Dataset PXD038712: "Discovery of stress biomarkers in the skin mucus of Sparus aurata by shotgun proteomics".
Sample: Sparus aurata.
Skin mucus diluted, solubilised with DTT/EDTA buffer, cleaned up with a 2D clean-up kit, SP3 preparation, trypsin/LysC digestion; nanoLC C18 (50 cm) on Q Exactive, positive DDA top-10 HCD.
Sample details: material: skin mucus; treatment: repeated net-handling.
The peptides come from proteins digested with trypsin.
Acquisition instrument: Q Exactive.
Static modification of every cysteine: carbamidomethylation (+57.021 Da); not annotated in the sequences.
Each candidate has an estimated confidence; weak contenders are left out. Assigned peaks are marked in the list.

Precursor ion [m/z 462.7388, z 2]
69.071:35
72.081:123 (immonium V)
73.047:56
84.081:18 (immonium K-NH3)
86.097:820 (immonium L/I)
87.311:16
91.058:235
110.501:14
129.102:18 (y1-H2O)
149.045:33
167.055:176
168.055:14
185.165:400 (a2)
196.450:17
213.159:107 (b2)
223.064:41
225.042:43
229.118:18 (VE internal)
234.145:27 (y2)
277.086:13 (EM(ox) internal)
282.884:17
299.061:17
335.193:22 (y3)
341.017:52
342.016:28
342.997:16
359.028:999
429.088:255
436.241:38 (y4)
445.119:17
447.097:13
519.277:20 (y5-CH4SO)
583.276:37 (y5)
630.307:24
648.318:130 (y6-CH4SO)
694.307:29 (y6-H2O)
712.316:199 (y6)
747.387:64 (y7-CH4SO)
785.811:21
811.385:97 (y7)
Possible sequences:
1. IVEM(ox)TTSK - 99%
Modified residues: oxidation on M4
Formula: C38H69N9O15S
Calculated mass: 923.4634 Da
Backbone bonds with an ion: 6 of 7
Organism: Sparus aurata
Neutral mass: 923.463 Da
Order taken from the database: S7-K8